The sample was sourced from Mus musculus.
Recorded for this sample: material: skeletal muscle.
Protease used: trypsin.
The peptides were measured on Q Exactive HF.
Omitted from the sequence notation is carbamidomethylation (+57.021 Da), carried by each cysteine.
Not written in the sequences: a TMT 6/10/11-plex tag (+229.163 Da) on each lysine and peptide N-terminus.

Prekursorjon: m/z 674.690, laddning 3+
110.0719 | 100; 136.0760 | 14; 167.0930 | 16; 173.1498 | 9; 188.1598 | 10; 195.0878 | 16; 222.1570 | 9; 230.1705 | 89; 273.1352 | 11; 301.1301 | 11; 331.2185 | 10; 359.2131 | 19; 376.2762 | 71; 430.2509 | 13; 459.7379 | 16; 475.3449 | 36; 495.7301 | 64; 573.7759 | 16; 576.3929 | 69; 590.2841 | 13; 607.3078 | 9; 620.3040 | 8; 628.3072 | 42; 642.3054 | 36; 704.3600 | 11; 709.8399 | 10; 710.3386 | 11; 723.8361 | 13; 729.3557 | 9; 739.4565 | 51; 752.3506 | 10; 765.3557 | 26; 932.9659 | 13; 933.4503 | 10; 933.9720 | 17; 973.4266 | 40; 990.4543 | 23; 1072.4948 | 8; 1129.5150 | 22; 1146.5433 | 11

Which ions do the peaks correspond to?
[(376.2762, "y1"), (475.3449, "y2"), (576.3929, "y3"), (739.4565, "y4"), (359.2131, "b1"), (430.2509, "b2"), (590.2841, "b3"), (990.4543, "b6"), (495.7301, "b6++"), (1146.5433, "b8"), (573.7759, "b8++"), (642.3054, "b9++"), (723.8361, "b10++"), (729.3557, "b4-NH3"), (973.4266, "b6-NH3"), (1072.4948, "b7-NH3"), (1129.5150, "b8-NH3"), (765.3557, "b11-H2O++"), (331.2185, "a1"), (167.0930, "int. GH-CO"), (195.0878, "int. GH"), (273.1352, "int. HY-CO"), (301.1301, "int. HY"), (110.0719, "immonium H"), (136.0760, "immonium Y"), (230.1705, "tag ion")]

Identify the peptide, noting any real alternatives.
EACREDVGHYTVK
Confidence: firm

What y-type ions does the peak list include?
y1, y2, y3 and y4.

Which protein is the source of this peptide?
Titin (Ttn, A2ASS6), residues 23998 to 24010.